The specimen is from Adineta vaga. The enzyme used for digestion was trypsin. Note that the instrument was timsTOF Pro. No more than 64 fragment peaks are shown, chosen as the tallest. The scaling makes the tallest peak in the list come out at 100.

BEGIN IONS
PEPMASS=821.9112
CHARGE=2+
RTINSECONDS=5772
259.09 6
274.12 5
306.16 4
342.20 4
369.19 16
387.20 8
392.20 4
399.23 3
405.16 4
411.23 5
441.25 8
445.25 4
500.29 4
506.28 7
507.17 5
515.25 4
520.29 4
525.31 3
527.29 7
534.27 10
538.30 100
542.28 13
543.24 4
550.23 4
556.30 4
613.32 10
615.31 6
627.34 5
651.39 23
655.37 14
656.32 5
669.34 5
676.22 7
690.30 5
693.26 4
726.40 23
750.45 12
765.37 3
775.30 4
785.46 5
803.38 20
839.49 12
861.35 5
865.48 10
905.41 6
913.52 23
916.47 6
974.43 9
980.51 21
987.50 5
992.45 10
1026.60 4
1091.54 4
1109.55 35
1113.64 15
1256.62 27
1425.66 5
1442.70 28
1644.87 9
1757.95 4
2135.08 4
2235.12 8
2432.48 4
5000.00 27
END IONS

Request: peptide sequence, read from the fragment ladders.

With m/z 821.9112 and charge 2+, the precursor has a neutral mass of 1641.808 Da.

y ions: C-terminus first, starting mass water plus a proton (19.018):
y ion 441.25: +422.23 = a gap of unknown composition
y ion 538.30: +97.05 = P
y ion 651.39: +113.09 = L/I
y ion 750.45: +99.06 = V
y ion 865.48: +115.03 = D
y ion 980.51: +115.03 = D
y ion 1109.55: +129.04 = E
y ion 1256.62: +147.07 = F
y ion 1442.70: +186.08 = W
Subtract the last y ion from the whole peptide (MH+): 200.12 = a gap that could be L/I + S, or T + V

b-ion ladder, read starting at the N-terminus, from a single proton (1.007):
b ion 387.20: +386.19 = a gap of unknown composition
b ion 534.27: +147.07 = F

Reading, N- to C-terminus: {200.12}WFEDDVLP{422.23} (unresolved stretches are given as masses). I and L are not distinguished.

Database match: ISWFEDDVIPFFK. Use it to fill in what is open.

IS weighs 200.116, for the gap of 200.12.
FFK weighs 422.232, for the gap of 422.23.
Its calculated mass is 1641.808 Da, and the precursor gives 1641.808.

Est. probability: 99%
Ions assigned: 274.12 = int. SW, 369.19 = b3-H2O, 387.20 = b3, 392.20 = int. PFF, 441.25 = y3, 506.28 = a4, 520.29 = y4-H2O, 534.27 = b4, 538.30 = y4, 550.23 = int. SWFE, 651.39 = y5, 750.45 = y6, 765.37 = y12 2+, 865.48 = y7, 974.43 = b8-H2O, 980.51 = y8, 1091.54 = y9-H2O, 1109.55 = y9, 1256.62 = y10, 1425.66 = y11-NH3, 1442.70 = y11